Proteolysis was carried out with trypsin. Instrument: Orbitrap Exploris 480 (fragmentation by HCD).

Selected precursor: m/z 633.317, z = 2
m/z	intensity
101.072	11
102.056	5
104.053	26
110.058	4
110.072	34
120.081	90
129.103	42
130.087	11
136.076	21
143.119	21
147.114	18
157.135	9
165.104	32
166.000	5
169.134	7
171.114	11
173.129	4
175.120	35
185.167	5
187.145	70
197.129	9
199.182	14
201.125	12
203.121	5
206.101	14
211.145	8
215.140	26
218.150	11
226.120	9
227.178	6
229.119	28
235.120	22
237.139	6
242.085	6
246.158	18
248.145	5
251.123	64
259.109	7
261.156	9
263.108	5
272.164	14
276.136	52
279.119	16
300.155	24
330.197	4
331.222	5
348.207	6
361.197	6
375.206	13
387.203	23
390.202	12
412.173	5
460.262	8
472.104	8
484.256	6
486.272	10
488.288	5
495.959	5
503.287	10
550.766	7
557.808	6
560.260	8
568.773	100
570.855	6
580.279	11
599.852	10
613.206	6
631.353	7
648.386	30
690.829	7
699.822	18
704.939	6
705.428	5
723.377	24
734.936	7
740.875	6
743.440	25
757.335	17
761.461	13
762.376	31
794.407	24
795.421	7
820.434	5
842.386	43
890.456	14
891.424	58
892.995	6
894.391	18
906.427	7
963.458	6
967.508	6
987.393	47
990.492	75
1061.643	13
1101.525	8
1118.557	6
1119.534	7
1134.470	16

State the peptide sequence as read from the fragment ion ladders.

Precursor m/z 633.317, charge 2+, neutral mass 1264.619 Da.

Stepping through the y ions from the C-terminus, beginning from water plus a proton (19.018):
y1 175.120: +156.102 = R
y3 387.203: +212.083 = perhaps D + P (order unknown)
y4 486.272: +99.069 = V
y6 762.376: +276.104 = perhaps E + F (order unknown)
y7 891.424: +129.048 = E
y8 990.492: +99.068 = V
y9 1118.557: +128.065 = Q
Whole peptide (MH+) minus the last y ion: 147.07 = F

We read the b series from the N-terminus, starting from a proton (1.007):
b2 276.136: +275.129 = perhaps F + Q, or K + M(+15.99) (order unknown)
b3 375.206: +99.070 = V

What the steps support is FQVE{276.104}V{212.083}R; they leave the rest open.

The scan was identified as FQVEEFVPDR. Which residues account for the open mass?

276.104: EF, 276.111 by calculation
212.083: PD, 212.080 by calculation
Its calculated mass is 1264.609 Da, and the precursor gives 1264.619.

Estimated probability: 0.99
Peaks accounted for: 120.081 is immonium F, 990.492 is y8, 891.424 is y7, 276.136 is b2, 175.120 is y1, 762.376 is y6, 387.203 is y3, 375.206 is b3, 101.072 is immonium Q, 486.272 is y4, 1101.525 is y9-17, 259.109 is b2-17, 1118.557 is y9, 248.145 is a2, 102.056 is immonium E